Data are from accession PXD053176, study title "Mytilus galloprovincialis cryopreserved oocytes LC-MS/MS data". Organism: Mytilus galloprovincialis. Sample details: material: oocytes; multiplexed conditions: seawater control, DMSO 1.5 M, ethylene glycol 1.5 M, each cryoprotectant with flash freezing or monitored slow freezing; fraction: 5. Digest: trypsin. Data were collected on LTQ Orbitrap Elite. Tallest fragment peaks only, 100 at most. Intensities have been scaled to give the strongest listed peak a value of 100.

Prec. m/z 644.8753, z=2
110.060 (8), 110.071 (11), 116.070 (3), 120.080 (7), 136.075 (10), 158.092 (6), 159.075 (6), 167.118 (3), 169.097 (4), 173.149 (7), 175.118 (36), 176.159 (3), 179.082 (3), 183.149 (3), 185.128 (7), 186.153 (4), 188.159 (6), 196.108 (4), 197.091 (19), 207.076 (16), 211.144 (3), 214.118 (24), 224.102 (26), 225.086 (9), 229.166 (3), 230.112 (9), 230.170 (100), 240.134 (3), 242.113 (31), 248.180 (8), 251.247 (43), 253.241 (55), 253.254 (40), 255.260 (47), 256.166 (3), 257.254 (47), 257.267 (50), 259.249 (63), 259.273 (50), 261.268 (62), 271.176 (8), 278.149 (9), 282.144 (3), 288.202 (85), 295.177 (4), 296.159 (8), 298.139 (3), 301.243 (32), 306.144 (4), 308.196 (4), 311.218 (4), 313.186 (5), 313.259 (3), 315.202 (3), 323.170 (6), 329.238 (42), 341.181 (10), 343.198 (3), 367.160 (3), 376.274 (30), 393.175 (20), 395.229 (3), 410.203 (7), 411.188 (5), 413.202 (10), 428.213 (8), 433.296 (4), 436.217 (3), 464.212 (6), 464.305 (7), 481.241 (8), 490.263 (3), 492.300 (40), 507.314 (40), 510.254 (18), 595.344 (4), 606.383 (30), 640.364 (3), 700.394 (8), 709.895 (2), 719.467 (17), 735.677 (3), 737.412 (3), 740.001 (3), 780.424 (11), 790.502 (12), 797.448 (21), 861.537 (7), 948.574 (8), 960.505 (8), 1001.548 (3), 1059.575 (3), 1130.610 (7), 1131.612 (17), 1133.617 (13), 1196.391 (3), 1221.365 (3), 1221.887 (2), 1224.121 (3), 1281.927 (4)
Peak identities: whole tag = 230.17; y2+ = 288.20; b1+ = 329.24; b2+ = 492.30; y1+ = 175.12; a1+ = 301.24; y7+ = 797.45; internal-PPLSD = 510.25; y7-NH3+ = 780.42; immonium Y = 136.08; internal-PLSD = 413.20; y2-NH3+ = 271.18; y8+ = 960.51; y6+ = 700.39; a2+ = 464.31; y1-NH3+ = 158.09; internal-PPL = 308.20; b7+ = 1001.55; internal-PPLS = 395.23; y4+ = 490.26
Peptide: [TMT6plex]-VYPPLSDIR, 0.99
Mods: a TMT 6/10/11-plex tag on the N-terminus
Elemental formula: C57[13C]4H98N13[15N]O16
Calculated monoisotopic mass: 1287.7390 Da
Error: -2.3 ppm
Explained intensity: 30%
Organism: Mytilus galloprovincialis
Observed mass: 1287.736 Da
Order not fixed by the main ion series: P4-L5, S6-D7